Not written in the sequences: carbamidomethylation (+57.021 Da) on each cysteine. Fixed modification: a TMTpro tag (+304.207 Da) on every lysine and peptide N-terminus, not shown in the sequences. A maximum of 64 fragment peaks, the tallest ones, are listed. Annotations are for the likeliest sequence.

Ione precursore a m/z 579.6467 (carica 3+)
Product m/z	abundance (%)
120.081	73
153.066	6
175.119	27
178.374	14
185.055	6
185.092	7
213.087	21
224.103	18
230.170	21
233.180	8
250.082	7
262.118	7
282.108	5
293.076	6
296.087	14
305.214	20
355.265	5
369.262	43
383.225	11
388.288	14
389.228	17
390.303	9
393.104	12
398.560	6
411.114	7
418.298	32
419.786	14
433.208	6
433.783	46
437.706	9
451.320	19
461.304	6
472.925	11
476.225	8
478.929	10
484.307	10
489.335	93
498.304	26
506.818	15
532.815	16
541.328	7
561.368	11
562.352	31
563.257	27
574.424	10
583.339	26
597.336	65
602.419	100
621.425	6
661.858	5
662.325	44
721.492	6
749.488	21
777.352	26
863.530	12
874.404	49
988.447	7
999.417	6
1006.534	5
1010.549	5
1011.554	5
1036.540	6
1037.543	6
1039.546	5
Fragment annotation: {"y1": 175.12, "y3": 476.23, "y4": 563.26, "y5": 662.33, "y6": 777.35, "y7": 874.40, "y7^2": 437.71, "y8": 988.45, "b1": 418.30, "b2": 489.34, "b3": 602.42, "b4": 749.49, "b5": 863.53, "a1": 390.30, "a3": 574.42, "a4": 721.49, "internal-PD-CO": 185.09, "internal-PD": 213.09, "internal-FN": 262.12, "imm F": 120.08, "intact tag": 305.21}
Best hit: LALFNPDVSWDR (confidence 0.99)
Molecular formula: C74[13C]7H122N18[15N]2O22
Error: -2.0 ppm

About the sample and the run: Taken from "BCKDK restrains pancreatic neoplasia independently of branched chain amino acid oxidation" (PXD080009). Sample: Mus musculus. The sample: material: pancreas tissue; extract: phosphopeptide enrichment (Fe-NTA). The digest was prepared with trypsin. Spectra from Orbitrap Fusion Lumos, fragmentation method HCD.